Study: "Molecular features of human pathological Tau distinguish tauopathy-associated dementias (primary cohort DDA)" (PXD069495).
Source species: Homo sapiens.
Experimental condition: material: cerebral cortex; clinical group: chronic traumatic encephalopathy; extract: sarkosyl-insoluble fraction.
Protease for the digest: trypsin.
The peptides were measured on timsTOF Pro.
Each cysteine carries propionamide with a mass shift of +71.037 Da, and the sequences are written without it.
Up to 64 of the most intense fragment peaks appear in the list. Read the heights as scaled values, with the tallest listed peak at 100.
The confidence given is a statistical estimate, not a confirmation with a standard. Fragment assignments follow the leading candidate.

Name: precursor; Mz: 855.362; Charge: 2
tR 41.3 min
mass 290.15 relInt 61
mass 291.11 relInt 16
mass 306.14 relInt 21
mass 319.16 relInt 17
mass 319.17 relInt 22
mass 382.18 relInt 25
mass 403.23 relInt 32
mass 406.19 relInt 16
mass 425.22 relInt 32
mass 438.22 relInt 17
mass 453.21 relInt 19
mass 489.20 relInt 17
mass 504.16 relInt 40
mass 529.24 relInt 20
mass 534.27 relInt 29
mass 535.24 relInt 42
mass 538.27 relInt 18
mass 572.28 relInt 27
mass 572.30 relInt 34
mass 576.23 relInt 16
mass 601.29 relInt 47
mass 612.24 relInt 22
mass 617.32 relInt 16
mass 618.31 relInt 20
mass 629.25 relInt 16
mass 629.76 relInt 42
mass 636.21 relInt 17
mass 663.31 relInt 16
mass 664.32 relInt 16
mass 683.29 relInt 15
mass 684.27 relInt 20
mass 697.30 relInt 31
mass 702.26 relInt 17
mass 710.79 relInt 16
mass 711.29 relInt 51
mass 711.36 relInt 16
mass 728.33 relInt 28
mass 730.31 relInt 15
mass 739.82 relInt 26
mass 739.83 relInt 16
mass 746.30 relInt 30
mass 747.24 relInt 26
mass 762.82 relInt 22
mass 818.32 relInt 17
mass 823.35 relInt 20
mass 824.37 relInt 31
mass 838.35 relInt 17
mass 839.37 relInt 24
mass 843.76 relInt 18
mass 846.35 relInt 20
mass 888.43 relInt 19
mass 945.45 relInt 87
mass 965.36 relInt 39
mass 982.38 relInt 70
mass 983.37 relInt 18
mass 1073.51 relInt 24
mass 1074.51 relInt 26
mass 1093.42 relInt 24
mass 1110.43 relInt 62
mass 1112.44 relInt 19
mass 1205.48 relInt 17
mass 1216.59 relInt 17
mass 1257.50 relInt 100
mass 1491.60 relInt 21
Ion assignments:
403.23  y3
534.27  y4
663.31  y5
888.43  y7
945.45  y8
1073.51  y9
504.16  b5-H2O
747.24  b7-H2O
1112.44  b11-CH4SO
823.35  prec-CH4SO++
846.35  prec-H2O++
1074.51  y9 M+1
Proposed sequence: EGMGM(+15.99)DQGPQEMIDR 80%; alternatively EGM(+15.99)GMDQGPQEMIDR 10%
Protein match: MAP kinase-activating death domain protein (MADD, Q8WXG6)
Protein positions: 1337-1351